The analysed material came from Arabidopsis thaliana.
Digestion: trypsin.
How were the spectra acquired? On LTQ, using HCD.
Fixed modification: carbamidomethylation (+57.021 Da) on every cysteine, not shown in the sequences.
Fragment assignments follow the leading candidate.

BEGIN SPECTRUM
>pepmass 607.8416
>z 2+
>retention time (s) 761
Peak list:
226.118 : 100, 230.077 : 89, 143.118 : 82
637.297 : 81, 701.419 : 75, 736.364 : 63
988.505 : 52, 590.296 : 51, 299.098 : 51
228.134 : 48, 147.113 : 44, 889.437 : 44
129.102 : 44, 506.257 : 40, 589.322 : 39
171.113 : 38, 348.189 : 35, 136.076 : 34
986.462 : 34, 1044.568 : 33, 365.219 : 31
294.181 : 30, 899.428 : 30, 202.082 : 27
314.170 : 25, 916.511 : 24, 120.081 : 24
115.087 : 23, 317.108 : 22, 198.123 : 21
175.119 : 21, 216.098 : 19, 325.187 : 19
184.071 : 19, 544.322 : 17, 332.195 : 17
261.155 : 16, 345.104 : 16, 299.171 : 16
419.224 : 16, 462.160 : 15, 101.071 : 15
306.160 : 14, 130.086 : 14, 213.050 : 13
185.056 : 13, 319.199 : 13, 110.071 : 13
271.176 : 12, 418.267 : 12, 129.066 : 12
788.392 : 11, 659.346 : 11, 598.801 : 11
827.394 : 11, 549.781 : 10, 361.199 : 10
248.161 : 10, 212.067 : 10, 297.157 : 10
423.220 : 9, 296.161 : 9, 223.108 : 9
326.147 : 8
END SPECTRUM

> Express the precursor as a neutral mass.
The m/z less the proton mass (1.00728), all multiplied by 2, is 1213.669 Da.

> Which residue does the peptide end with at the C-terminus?
Lysine, symbol K.

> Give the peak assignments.
101.071 -> imm Q | 129.102 -> y1-18 | 130.086 -> y1-17 | 143.118 -> a2 | 147.113 -> y1 | 171.113 -> b2 | 216.098 -> int GAS | 228.134 -> b3 | 248.161 -> y2 | 271.176 -> a4 | 299.171 -> b4 | 319.199 -> y3 | 418.267 -> y4 | 701.419 -> y7 | 916.511 -> y9 | 1044.568 -> y11

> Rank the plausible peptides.
1. AVGASQPSVVATK | 99%

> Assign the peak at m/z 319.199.
m/z 319.199 is assigned as y3, that is, the last 3 residues (ATK), charge 1+.